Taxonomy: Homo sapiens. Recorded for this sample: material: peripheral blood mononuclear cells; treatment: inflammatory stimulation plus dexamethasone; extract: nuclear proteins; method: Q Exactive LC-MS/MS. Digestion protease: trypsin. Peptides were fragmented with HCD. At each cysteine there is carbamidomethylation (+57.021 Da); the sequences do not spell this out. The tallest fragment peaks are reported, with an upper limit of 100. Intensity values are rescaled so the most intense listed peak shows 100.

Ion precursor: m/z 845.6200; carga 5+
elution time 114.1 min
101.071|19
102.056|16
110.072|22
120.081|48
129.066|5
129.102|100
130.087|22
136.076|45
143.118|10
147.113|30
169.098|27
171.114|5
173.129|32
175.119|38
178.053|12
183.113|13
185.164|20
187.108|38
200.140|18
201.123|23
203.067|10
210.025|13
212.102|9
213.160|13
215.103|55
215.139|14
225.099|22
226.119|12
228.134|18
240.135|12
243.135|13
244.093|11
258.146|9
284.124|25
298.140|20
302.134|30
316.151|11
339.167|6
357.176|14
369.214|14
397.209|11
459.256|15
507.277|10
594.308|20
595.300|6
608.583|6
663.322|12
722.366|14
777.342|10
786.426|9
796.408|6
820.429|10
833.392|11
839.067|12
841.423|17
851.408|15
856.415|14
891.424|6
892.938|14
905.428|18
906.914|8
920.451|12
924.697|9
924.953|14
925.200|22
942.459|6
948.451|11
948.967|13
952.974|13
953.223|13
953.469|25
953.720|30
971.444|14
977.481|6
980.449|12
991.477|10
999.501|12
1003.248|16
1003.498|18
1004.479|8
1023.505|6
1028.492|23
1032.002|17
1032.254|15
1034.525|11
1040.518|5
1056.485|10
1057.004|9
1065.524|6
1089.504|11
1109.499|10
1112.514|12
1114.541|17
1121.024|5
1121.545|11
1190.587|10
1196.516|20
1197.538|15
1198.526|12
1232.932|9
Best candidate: VDSLLENLEKIEKEQSKQ[Deamidated]AVEMKNDKSEEEQSSSSVK
P(correct): 0.35
Also possible: VDSLLEN[Deamidated]LEKIEKEQSKQAVEMKNDKSEEEQSSSSVK - 0.30; VDSLLENLEKIEKEQ[Deamidated]SKQAVEMKNDKSEEEQSSSSVK - 0.15; VDSLLENLEKIEKEQSKQAVEMKNDKSEEEQSSSSVK via the M+1 peak - 0.05
Protein: Heterogeneous nuclear ribonucleoproteins C1/C2 (HNRNPC, P07910)
Peak identities for the first candidate: 129.10: y1-H2O, 215.10: b2, 187.11: a2, 147.11: y1, 302.13: b3, 284.12: b3-H2O, 1028.49: y27+++, 130.09: y1-NH3, 594.31: y6, 1196.52: y11, 298.14: int(DSL-H2O), 101.07: imm. Q, 102.06: imm. E, 851.41: y8, 357.18: int(LEN), 971.44: y17++, 722.37: y7, 980.45: y9, 1112.51: y20-NH3++, 397.21: b4-H2O, 316.15: int(DSL), 833.39: y8-H2O, 1109.50: y10, 777.34: y14++, 1056.49: y19++, 507.28: y5, 1232.93: y32+++, 906.91: y16++, 339.17: int(LEN-H2O), 1121.02: y20++